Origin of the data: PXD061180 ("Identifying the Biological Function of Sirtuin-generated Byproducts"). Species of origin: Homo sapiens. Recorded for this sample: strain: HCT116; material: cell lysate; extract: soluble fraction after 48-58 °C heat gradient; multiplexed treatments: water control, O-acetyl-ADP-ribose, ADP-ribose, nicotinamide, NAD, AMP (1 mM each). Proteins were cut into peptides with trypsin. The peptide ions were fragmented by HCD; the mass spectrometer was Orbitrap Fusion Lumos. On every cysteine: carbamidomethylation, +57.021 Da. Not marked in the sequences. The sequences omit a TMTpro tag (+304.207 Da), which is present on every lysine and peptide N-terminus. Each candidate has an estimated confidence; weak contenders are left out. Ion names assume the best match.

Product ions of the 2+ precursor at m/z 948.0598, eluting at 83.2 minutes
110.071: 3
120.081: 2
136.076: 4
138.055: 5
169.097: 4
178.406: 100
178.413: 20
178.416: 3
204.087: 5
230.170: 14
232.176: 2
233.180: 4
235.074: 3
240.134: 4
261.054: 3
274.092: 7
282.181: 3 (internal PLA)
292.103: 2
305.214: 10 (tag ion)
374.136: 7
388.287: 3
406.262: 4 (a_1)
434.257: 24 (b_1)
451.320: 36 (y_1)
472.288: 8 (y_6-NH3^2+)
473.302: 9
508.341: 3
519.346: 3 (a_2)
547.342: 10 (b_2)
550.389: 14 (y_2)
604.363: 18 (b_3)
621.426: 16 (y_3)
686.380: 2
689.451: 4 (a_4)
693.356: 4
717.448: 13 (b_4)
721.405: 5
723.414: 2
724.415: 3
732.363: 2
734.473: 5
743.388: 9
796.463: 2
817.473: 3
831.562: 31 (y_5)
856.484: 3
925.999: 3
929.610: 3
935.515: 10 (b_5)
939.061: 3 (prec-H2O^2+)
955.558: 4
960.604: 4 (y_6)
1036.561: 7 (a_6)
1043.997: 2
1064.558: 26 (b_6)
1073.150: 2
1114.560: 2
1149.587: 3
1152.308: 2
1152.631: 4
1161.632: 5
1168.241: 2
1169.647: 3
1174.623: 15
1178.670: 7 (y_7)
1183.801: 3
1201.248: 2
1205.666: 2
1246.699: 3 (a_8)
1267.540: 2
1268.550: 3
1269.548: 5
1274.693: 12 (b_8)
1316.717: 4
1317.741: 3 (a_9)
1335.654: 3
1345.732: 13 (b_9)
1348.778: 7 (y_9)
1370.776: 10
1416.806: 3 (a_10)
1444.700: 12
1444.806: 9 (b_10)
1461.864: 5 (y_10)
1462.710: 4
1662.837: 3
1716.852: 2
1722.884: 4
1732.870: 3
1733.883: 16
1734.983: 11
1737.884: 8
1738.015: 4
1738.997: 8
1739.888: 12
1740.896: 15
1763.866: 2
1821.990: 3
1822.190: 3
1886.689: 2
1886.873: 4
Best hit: ELGIW(+31.99)EPLAVK - 0.90
Modifications: dioxidation on W5
Monoisotopic mass: 1894.1061 Da
Cleavages seen: 9 of 10
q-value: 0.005
Organism: Homo sapiens
Neutral mass: 1894.105 Da
Order not fixed by the main ion series: P7-L8